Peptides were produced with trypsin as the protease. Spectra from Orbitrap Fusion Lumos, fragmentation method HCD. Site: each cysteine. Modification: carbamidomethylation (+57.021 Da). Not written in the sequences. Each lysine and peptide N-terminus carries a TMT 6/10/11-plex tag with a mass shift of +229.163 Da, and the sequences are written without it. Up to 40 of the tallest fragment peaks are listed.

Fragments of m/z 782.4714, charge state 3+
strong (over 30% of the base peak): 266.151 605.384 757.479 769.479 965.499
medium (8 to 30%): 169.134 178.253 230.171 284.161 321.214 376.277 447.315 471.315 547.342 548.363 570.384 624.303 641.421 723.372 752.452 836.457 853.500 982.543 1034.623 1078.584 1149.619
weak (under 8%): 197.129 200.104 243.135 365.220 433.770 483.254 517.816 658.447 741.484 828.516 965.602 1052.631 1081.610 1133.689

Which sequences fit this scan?
AIGVAQPVSVLVETFGTAK
Est. probability: 0.99

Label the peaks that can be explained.
y1 = 376.28, y2 = 447.32, y3 = 548.36, y4 = 605.38, y5 = 752.45, y6 = 853.50, y7 = 982.54, y8 = 1081.61, b3 = 471.32, b4 = 570.38, b5 = 641.42, b6 = 769.48, b8 = 965.60, b9 = 1052.63, b9-H2O = 1034.62, b10-H2O = 1133.69, a6 = 741.48, PV-CO internal = 169.13, PV internal = 197.13, AQ internal = 200.10, PVS-H2O internal = 266.15, PVS internal = 284.16, tag ion = 230.17

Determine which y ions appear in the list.
y1, y2, y3, y4, y5, y6, y7 and y8.

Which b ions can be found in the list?
b3, b4, b5, b6, b8 and b9.

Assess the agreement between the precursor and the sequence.
From the calculated m/z, 782.4663, an error of +6.5 ppm follows.

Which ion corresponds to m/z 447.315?
The signal at m/z 447.315 is annotated y2: the last 2 residues (AK), charge 1+.